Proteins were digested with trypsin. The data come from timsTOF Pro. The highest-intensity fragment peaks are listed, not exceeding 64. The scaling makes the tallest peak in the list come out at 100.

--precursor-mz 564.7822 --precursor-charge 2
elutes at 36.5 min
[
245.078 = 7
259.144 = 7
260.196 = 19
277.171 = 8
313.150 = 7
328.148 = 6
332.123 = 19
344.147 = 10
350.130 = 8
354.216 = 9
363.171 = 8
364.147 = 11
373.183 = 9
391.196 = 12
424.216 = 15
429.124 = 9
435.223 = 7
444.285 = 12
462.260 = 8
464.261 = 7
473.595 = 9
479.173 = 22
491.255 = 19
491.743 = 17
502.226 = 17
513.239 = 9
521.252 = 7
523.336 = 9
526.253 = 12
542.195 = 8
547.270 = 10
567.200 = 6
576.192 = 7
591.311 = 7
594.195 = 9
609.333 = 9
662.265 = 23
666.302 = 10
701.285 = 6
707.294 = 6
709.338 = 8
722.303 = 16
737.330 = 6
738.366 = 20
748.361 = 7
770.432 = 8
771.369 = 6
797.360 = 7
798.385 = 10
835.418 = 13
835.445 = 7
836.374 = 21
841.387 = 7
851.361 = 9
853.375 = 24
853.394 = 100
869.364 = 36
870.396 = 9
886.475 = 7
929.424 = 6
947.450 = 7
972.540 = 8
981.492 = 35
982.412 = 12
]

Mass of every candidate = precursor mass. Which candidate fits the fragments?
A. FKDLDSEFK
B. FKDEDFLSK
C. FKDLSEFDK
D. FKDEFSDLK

D

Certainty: secure
Peak assignments: internal-DE = 245.08 | b2-NH3 = 259.14 | y2 = 260.20 | b3-H2O = 373.18 | b3 = 391.20 | y4 = 462.26 | y8++ = 491.26 | b4-H2O = 502.23 | y5-H2O = 591.31 | y5 = 609.33 | y6 = 738.37 | y7-NH3 = 836.37 | b7-H2O = 851.36 | y7 = 853.39 | b7 = 869.36 | y8 = 981.49